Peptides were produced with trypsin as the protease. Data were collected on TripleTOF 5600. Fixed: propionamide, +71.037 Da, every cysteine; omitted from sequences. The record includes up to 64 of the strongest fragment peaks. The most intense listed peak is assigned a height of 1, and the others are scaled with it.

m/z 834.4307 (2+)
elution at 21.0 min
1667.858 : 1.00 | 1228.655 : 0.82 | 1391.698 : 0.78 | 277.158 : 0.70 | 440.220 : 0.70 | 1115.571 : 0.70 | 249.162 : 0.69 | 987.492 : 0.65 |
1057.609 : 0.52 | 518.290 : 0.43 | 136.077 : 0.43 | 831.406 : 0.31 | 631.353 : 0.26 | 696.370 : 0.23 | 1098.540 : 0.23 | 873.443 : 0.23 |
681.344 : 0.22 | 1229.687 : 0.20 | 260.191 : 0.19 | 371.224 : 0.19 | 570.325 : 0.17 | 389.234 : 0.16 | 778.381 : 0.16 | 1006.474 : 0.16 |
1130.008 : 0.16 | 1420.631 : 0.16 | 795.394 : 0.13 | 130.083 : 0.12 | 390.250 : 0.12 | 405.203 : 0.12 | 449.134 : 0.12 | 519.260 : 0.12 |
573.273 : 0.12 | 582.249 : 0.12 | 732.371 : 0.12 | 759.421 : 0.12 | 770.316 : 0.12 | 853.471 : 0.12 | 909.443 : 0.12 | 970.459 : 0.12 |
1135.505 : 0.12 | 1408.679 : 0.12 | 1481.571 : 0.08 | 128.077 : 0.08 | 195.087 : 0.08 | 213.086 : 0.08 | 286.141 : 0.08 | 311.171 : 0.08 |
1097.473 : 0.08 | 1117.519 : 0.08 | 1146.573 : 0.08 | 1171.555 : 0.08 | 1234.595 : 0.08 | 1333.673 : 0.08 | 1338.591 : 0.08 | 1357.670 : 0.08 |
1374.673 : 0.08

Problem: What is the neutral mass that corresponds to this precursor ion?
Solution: 1666.847 Da, from (m/z − 1.00728) × 2.

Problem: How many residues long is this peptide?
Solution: The peptide has 13 residues.

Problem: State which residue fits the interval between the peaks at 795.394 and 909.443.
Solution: Gap of 114.049 observed, consistent with residue mass 114.043 for asparagine (N).

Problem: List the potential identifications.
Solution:
- YLYLQNNQIEEIK, confident, 99%

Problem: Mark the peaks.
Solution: immonium Y = 136.077; a2 = 249.162; b2 = 277.158; y3-H2O = 371.224; y3 = 389.234; b3 = 440.220; y4 = 518.290; int. YLQN = 519.260; y11++ = 696.370; y6 = 759.421; b6-NH3 = 778.381; b6 = 795.394; b7 = 909.443; y8 = 987.492; y9-NH3 = 1098.540; y9 = 1115.571; y10 = 1228.655; y11-NH3 = 1374.673; y11 = 1391.698; b11 = 1408.679; precursor = 1667.858